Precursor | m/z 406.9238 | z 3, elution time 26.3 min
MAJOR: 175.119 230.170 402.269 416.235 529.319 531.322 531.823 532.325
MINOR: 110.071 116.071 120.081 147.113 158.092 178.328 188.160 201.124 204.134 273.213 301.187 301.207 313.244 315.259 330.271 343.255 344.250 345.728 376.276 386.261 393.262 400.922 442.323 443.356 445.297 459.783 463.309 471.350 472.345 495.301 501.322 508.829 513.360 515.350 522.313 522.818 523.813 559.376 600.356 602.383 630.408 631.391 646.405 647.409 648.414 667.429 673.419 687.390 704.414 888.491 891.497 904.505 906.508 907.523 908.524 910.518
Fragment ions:
ion	m/z
y1	175.119
y4 2+	345.728
y5 2+	402.269
y6 2+	459.783
b1	301.207
b2	416.235
b3	529.319
b4	600.356
b5	687.390
y1-NH3	158.092
y2-NH3	515.350
y3-NH3	602.383
y4-NH3	673.419
y5-H2O 2+	393.262
a1	273.213
a3	501.322
precursor-H2O 3+	400.922
internal SK(tmt)	445.297
tag ion	230.170
Sequences that fit:
1. (tmt)-ADLASK(tmt)R (99%)
Chemical formula: C47[13C]8H97N13[15N]2O15
Calculated mass: 1217.7498 Da
Error: -0.2 ppm
Protein's organism: Homo sapiens
Residues whose order the peaks leave open: none

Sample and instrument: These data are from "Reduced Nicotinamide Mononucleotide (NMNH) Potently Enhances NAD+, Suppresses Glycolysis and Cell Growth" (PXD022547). Sample: Homo sapiens. enzyme=trypsin. The fragmentation method was HCD, and the measurements were made on Orbitrap Fusion Lumos.